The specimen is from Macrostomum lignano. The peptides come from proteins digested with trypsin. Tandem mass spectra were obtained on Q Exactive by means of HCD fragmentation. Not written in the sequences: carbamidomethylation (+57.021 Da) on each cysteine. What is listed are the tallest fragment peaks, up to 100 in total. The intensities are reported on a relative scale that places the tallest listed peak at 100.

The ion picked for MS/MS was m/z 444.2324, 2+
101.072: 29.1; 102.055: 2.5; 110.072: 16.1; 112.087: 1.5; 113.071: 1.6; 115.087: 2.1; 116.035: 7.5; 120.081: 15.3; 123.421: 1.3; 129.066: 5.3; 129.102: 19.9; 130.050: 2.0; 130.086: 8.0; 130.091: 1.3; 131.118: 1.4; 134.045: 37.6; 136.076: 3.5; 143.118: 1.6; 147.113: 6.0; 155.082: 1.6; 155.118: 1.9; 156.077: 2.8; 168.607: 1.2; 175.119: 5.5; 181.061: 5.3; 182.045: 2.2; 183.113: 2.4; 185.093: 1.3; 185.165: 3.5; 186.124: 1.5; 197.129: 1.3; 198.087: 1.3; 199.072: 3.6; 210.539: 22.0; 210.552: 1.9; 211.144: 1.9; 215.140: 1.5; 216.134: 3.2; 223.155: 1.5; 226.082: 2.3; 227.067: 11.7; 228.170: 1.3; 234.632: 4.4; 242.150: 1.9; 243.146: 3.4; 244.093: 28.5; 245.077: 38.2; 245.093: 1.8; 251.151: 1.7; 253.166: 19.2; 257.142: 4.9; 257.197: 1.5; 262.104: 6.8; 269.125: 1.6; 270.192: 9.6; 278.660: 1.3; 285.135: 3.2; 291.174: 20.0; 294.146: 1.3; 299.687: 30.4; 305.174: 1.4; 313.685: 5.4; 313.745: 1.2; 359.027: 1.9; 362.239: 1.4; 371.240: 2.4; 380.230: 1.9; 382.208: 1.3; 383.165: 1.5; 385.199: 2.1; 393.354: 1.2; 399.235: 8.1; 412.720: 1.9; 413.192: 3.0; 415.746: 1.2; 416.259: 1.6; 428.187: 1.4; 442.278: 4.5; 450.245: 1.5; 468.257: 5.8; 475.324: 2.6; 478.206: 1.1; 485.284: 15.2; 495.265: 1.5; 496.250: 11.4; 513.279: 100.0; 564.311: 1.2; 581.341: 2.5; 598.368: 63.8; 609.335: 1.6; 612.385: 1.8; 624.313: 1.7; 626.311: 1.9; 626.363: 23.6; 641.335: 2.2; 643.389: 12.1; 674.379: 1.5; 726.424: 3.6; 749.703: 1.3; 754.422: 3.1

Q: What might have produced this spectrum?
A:
  LRENIQD, probability 0.95

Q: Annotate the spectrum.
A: 134.045 [y1], 262.104 [y2], 270.192 [b2], 399.235 [b3], 513.279 [b4], 257.142 [b4++], 626.363 [b5], 313.685 [b5++], 754.422 [b6], 116.035 [y1-H2O], 244.093 [y2-H2O], 245.077 [y2-NH3], 253.166 [b2-NH3], 382.208 [b3-NH3], 495.265 [b4-H2O], 496.250 [b4-NH3], 609.335 [b5-NH3], 305.174 [b5-NH3++], 371.240 [a3], 485.284 [a4], 598.368 [a5], 726.424 [a6], 242.150 [int. IQ], 101.072 [Q immonium], 102.055 [E immonium], 112.087 [R-NH3 immonium]

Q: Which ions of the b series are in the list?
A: b2, b3, b4, b5 and b6.

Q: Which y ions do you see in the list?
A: y1 and y2.

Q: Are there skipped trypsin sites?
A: Count: 1. Location: after R2.

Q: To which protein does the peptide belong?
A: glycogenin glucosyltransferase (A0A1I8I0Q4), residues 571 to 577; the same sequence is also encoded elsewhere (other genes: 4).